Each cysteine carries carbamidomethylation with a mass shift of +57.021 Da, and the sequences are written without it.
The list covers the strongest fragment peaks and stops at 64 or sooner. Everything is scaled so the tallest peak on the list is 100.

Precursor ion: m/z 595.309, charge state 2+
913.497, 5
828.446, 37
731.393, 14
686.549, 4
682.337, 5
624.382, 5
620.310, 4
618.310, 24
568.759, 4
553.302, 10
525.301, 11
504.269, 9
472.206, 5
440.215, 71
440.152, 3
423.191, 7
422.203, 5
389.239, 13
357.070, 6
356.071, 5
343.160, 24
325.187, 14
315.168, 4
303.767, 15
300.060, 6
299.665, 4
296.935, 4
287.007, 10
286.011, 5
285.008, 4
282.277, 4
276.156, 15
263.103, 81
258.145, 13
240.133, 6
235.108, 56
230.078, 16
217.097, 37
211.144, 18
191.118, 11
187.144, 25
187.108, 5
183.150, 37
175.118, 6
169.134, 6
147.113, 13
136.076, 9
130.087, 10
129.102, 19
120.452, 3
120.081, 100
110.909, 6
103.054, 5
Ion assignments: [(147.113, "y1 +K"), (276.156, "y2 +E"), (389.239, "y3 +I"), (504.269, "y4 +D"), (618.310, "y5 +N"), (731.393, "y6 +I"), (828.446, "y7 +P"), (263.103, "b2 +FD"), (129.102, "y1-H2O"), (130.087, "y1-NH3"), (258.145, "y2-H2O"), (235.108, "a2"), (183.150, "internal PI-CO"), (211.144, "internal PI"), (230.078, "internal ND"), (325.187, "internal PIN"), (343.160, "internal IND"), (440.215, "internal PIND"), (472.206, "internal NDIE"), (553.302, "internal PINDI"), (682.337, "internal PINDIE"), (120.081, "immonium F")]
Suggested sequence: FDVPINDIEK
Assignment confidence: confident, 99%
Chemical formula: C54H84N12O18; Matched intensity: 72%; Backbone bonds with an ion: 8 of 9; From protein: Small ribosomal subunit protein uS8A (RpS15Aa, P48149); Position in protein: 79-88; Organism: Drosophila melanogaster; Neutral mass: 1188.603 Da

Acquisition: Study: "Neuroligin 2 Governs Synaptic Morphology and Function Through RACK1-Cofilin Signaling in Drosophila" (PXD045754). The specimen is from Drosophila melanogaster. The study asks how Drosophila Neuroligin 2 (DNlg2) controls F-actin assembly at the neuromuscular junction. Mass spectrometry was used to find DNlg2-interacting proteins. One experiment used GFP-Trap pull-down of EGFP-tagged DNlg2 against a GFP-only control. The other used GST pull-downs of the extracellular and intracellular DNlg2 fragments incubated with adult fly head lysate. Sample details: extract: affinity pull-down. Peptides were generated by digestion with trypsin. Instrument = Q Exactive; fragmentation = HCD.